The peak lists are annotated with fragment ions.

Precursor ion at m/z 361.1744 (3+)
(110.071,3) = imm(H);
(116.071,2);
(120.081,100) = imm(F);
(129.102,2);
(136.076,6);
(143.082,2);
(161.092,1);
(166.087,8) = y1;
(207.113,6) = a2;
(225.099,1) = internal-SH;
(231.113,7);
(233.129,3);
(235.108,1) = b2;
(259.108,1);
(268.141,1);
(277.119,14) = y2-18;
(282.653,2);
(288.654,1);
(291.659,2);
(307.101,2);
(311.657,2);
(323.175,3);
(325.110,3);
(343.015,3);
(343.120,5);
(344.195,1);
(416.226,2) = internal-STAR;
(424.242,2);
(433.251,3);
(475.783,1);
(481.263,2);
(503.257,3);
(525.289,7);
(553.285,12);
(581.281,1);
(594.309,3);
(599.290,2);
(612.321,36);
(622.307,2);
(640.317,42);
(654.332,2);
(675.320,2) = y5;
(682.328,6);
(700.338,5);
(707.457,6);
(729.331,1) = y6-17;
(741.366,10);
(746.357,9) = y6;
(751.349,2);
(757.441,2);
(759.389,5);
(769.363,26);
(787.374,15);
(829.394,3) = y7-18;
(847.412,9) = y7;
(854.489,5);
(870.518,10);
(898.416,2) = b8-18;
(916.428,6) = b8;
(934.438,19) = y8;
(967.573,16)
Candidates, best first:
1. FSTARSHEF (secure, 99%)
Theoretical neutral mass: 1080.4989 Da; Mass error: +2.3 ppm; Cleavages seen: 5 of 8; Precursor neutral mass: 1080.501 Da; Residues whose order the peaks leave open: R5-E8

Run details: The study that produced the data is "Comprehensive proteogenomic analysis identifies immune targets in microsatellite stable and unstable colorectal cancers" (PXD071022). The specimen is from Homo sapiens. No digest: the peptides were measured without adding a protease. Analysis was carried out on Orbitrap Ascend.